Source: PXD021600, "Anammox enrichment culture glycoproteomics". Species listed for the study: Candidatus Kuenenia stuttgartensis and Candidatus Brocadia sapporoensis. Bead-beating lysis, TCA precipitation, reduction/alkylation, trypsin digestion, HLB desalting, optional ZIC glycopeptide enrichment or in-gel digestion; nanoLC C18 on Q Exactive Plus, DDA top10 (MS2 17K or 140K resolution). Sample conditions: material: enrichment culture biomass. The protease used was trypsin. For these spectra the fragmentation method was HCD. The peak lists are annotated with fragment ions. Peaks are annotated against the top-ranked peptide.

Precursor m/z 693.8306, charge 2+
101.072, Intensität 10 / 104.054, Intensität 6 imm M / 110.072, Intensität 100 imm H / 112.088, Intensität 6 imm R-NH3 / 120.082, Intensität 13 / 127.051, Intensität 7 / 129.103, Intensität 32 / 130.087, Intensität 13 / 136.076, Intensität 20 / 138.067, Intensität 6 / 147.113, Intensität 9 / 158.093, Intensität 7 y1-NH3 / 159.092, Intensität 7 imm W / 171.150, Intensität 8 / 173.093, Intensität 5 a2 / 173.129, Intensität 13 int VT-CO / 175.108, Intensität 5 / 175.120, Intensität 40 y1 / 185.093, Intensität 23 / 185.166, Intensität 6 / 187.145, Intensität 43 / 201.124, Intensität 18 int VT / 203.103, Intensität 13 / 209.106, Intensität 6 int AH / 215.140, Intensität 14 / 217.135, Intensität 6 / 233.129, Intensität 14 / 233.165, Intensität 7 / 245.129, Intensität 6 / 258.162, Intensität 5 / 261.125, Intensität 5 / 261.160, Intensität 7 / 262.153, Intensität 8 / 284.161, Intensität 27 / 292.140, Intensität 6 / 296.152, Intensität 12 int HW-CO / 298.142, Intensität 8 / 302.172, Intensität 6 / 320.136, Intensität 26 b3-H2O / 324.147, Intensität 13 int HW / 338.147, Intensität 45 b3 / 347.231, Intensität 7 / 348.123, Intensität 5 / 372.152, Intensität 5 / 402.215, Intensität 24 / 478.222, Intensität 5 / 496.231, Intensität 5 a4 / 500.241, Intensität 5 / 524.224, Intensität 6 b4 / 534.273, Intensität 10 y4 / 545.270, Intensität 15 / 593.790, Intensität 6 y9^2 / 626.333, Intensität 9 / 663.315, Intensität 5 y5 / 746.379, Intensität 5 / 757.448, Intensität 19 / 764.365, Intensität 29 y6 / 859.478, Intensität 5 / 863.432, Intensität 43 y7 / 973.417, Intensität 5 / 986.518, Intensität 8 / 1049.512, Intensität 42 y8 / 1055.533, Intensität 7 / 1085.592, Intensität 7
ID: EAHWVTEVMER (confidence 99%)
Chemical formula: C60H91N17O19S
Calculated monoisotopic mass: 1385.6398 Da
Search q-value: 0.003
Measured neutral mass: 1385.647 Da
Cleavage: one end was not made by the enzyme
Residues whose order the peaks leave open: E1-A2, V8-E10